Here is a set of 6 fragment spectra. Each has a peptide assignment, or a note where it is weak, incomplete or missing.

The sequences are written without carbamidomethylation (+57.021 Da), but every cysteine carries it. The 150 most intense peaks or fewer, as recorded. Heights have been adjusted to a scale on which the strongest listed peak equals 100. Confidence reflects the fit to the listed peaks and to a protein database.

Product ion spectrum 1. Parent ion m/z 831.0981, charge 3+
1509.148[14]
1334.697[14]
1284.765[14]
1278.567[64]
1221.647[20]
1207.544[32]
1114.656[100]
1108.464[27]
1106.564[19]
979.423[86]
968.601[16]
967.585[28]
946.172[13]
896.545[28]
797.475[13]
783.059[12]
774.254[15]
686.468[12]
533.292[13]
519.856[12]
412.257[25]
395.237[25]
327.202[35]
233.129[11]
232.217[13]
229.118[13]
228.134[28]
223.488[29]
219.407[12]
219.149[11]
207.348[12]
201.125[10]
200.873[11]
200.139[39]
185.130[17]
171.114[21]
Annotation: y5+ (533.292); y9+ (979.423); y10+ +E (1108.464); y11+ +V (1207.544); y12+ +A (1278.567); b7+ (797.475); b8+ +V (896.545); b9+ +A (967.585); b10+ +F (1114.656); b12+ +VA (1284.765); y2-H2O+ (200.139); y2-NH3+ (201.125); int(VA) (171.114); int(DL) (229.118)
Peptide: VKLEDLVVAFVAVETDDDESVAK
ID confidence: 90%
Matched intensity: 56%; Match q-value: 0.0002

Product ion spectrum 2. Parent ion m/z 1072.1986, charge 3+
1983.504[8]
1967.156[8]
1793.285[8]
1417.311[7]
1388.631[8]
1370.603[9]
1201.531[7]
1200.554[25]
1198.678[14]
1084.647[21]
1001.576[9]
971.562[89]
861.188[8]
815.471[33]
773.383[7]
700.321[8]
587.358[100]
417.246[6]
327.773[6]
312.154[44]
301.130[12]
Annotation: y5+ (587.358); y7+ +ID (815.471); y9+ +GV (971.562); y10+ +I (1084.647); y11+ +N (1198.678); b8+ (773.383); b14+ (1388.631); int(WN) (301.130); int(PVD) (312.154)
Peptide: TSPPGYGIDINSGEPVDMWNIGVIDPLMVK
ID confidence: 60%

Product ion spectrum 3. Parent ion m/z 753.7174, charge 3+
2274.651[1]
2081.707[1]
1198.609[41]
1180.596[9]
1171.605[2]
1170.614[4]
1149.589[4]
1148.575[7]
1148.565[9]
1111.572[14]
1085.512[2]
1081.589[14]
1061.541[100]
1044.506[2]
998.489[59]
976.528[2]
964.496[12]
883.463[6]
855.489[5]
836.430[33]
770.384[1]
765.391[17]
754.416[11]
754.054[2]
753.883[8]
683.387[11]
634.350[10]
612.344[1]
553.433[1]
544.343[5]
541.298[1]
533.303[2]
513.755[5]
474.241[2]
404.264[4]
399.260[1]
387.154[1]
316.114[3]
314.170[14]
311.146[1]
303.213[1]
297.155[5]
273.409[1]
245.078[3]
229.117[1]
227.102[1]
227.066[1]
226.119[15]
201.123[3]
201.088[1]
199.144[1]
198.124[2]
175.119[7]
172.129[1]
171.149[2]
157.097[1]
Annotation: y1+ +R (175.119); y2+ +K (303.213); y3+ +T (404.264); y4+ +E (533.303); y5+ +T (634.350); y6+ +M (765.391); y7+ +A (836.430); y8+ +Q (964.496); y9+ +P (1061.541); y10+ +S (1148.575); b2+ +ID (229.117); b5+ +RNL (612.344); b6+ +A (683.387); b8+ +AE (883.463); b9+ +D (998.489); b10+ +L (1111.572); b11+ +S (1198.609); y8-NH3++ (474.241); y9-NH3+ (1044.506); b11-H2O+ (1180.596); a2+ (201.123); a11+ (1170.614); int(PQ-CO) (198.124); int(AE) (201.088); int(PQ) (226.119); int(ED-H2O) (227.066); int(ED) (245.078); int(PQA) (297.155); int(AED) (316.114)
Peptide: IDRNLAAEDLSPQAMTETKR
ID confidence: 99%
Matched intensity: 79%; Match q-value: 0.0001

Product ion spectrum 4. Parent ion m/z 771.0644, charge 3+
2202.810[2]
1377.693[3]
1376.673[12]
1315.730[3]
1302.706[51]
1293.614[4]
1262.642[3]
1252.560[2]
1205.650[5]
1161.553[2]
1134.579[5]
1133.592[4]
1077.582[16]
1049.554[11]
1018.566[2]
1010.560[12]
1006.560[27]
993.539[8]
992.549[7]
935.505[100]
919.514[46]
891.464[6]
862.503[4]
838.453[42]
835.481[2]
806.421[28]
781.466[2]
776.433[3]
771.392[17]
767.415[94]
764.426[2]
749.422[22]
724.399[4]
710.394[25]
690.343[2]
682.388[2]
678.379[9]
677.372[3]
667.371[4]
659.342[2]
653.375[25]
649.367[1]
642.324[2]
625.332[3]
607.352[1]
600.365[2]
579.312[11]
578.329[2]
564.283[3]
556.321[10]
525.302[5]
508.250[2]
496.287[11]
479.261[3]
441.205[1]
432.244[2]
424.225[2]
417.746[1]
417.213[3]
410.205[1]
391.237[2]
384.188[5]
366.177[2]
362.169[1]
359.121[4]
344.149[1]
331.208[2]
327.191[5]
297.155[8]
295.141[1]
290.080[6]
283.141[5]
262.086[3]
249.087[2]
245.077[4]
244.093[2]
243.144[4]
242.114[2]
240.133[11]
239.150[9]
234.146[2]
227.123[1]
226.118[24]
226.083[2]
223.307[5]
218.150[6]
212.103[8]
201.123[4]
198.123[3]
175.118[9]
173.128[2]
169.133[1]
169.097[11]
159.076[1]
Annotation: y1+ +R (175.118); y3+ +GV (331.208); y5+ +PQ (556.321); y6+ +P (653.375); y6++ (327.191); y7+ +G (710.394); y8+ +G (767.415); y9+ +A (838.453); y10+ +P (935.505); y11+ +N (1049.554); y13+ +DE (1293.614); b2+ +KN (243.144); b5+ +PGV (496.287); b6+ +Y (659.342); b7+ +F (806.421); b8+ +L (919.514); b9+ +V (1018.566); b10+ +D (1133.592); b11+ +E (1262.642); b12+ +N (1376.673); y12-NH3+ (1161.553); b2-NH3+ (226.118); b5-NH3+ (479.261); b5-NH3++ (240.133); b6-NH3+ (642.324); int(PA) (169.097); int(NP) (212.103); int(EN-H2O) (226.083); int(EN) (244.093); int(DE) (245.077); int(NPA) (283.141); int(DEN) (359.121); int(VYF) (410.205); int(PGVY) (417.213); int(YFL) (424.225); int(PGVYF) (564.283); b2-NH3+ iso1 (227.123)
Peptide: KNPGVYFLVDENPAGGPPQGVR
ID confidence: 99%
Matched intensity: 62%; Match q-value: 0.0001

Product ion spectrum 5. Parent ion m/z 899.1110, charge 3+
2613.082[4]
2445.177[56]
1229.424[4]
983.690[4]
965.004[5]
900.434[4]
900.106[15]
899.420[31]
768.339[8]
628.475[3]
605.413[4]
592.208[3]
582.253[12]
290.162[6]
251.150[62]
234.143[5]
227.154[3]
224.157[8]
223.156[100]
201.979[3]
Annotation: y2+ +SK (234.143); y5+ +TCS (582.253); y6+ +W (768.339); y22+ (2445.177); b2+ +HI (251.150); a2+ (223.156); a2+ iso1 (224.157)
Peptide: HITAGHGIMLVRNDGQVQWTCSSK
ID confidence: 60%

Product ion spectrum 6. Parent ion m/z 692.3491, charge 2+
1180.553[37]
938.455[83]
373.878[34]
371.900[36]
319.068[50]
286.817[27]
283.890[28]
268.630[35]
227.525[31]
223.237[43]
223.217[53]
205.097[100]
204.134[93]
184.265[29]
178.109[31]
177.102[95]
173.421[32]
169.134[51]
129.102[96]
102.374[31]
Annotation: y2+ +GK (204.134); y9+ (938.455); b2+ +GF (205.097); b11+ (1180.553); y1-H2O+ (129.102); a2+ (177.102)
Peptide: GFLQGSKEFADGK
ID confidence: 90%
Matched intensity: 50%; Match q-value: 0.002

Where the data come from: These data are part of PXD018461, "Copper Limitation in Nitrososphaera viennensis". The sample was obtained from Nitrososphaera viennensis EN76. Proteins were cut into peptides with trypsin. Which instrument? Q Exactive Plus. Note that fragments of known charge are reported as if singly charged.